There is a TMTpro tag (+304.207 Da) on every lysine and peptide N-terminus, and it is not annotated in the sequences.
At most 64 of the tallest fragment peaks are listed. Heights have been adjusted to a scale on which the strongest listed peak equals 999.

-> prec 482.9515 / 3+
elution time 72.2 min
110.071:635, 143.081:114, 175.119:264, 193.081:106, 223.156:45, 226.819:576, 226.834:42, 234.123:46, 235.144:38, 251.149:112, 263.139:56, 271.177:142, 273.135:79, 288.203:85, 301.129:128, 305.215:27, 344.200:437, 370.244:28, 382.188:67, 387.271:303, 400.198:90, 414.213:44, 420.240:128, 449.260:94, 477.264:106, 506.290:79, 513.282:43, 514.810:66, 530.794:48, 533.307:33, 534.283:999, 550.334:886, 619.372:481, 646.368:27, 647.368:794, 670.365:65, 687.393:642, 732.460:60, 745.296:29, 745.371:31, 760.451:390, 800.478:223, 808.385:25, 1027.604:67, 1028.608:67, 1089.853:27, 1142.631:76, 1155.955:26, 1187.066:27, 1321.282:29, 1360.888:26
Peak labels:
b3 534.283
y4 550.334
b4 647.368
y5 687.393
imm. H 110.071
a4 619.372
y5++ 344.200
b5 760.451
y3 387.271
y1 175.119
y6 800.478
y2-NH3 271.177
b1 420.240
int HY 301.129
int LH 251.149
b2 477.264
b6++ 449.260
int HYV 400.198
y2 288.203
int HY-CO 273.135
a3 506.290
y9 isotope 1028.608
y9 1027.604
y5-NH3 670.365
a5 732.460
int YV 263.139
b7++ 530.794
int LH-CO 223.156
int LHY 414.213
int LHYV 513.282
int YV-CO 235.144
y4-NH3 533.307
y3-NH3 370.244
whole tag 305.215
Peptide: N[+0.9840]GGILHYVLR (0.99)
Theoretical neutral mass: 1445.8315 Da
Backbone bonds with an ion: 9 of 9
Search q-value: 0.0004
From protein: Aconitate hydratase (acnA, Q6MIH9)
Protein positions: 882-891
Protein's organism: Bdellovibrio bacteriovorus
Order not fixed by the main ion series: none

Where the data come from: Protein cleavage by trypsin. Which instrument? Orbitrap Fusion Lumos.